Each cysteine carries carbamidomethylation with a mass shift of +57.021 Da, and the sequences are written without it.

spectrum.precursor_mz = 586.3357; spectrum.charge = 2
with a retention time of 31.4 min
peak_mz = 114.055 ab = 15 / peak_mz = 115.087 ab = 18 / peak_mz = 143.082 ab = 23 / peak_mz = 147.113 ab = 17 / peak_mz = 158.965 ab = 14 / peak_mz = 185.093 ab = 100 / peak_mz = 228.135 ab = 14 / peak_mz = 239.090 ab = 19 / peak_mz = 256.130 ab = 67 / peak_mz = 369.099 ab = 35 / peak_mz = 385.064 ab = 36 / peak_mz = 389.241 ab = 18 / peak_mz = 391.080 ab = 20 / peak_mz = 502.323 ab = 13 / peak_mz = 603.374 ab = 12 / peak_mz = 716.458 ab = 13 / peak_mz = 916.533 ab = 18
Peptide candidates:
1. (+42.01)-AAAAELTLLEK: 99%
PTMs: acetylation on the N-terminus | Calculated mass: 1170.6496 Da | Precursor error: +6.2 ppm | Share of listed intensity explained: 73% | Cleavages seen: 8 of 10 | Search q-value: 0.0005 | Protein: Eukaryotic translation elongation factor 1 epsilon 1 (EEF1E1, A0A9L0RG11) | Species: Equus caballus | Neutral mass: 1170.657 Da | Order taken from the database: A4-E5, L9-E10
Assigned peaks:
y1: 147.11
y3: 389.24
y4: 502.32
y5: 603.37
y6: 716.46
y8: 916.53
b1: 114.06
b2: 185.09
b3: 256.13
a3: 228.14
int AA-CO: 115.09
int AA: 143.08

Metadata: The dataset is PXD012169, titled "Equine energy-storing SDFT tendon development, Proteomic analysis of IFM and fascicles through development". The sample originates from Equus caballus. Conditions of this sample: material: superficial digital flexor tendon interfascicular matrix. Proteins were digested with trypsin. What were the spectra measured on? Q Exactive.